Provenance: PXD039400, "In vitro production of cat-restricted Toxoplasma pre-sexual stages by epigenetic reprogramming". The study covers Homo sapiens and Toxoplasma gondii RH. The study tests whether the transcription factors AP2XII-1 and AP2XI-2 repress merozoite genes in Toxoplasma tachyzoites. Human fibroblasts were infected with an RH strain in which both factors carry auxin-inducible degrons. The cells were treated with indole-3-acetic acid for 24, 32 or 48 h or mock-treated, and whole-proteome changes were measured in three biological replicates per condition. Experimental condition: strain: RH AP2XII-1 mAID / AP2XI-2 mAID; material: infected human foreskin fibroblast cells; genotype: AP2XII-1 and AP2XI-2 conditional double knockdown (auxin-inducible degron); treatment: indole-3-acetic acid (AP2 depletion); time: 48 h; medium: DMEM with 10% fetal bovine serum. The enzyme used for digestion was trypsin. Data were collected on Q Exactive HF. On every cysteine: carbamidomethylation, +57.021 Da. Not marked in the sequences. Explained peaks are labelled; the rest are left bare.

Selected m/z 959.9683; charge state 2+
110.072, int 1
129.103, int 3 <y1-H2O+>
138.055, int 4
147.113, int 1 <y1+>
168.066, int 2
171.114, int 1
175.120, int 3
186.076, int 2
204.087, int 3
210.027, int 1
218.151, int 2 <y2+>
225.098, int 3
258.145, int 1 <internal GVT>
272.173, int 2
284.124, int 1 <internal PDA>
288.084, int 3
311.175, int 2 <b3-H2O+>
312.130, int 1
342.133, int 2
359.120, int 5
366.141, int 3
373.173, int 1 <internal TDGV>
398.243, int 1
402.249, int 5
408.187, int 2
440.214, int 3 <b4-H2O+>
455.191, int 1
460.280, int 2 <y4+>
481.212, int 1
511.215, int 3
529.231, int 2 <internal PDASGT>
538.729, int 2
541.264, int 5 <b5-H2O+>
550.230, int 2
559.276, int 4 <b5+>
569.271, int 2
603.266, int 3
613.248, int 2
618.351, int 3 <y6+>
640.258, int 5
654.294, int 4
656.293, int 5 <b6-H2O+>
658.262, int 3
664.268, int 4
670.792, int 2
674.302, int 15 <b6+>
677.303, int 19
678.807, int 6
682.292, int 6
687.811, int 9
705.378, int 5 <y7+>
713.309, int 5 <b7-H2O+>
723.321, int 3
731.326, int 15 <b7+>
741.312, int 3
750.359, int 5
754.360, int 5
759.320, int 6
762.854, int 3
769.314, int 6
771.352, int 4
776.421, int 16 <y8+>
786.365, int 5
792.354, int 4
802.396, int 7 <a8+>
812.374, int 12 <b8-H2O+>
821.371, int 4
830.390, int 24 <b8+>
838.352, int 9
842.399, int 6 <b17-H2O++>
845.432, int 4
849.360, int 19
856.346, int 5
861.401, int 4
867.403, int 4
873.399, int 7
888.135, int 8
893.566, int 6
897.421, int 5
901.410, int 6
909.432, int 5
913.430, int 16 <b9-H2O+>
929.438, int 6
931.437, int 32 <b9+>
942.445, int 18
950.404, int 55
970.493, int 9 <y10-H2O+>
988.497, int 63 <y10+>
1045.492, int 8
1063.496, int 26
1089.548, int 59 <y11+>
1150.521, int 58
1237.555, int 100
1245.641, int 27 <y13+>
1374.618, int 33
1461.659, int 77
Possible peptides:
1. KAEETDGVTPDASGTELAK (99%)
Modified residues: none; Chemical formula: C79H131N21O34; Mass error: +2.8 ppm; Bond coverage: 11 of 18; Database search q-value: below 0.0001; Protein: Uncharacterized protein (BN1205_045230, V4ZLT7); Measured neutral mass: 1917.922 Da; Order not shown by the fragments: K1-T5, P10-D11, G14-T15, E16-L17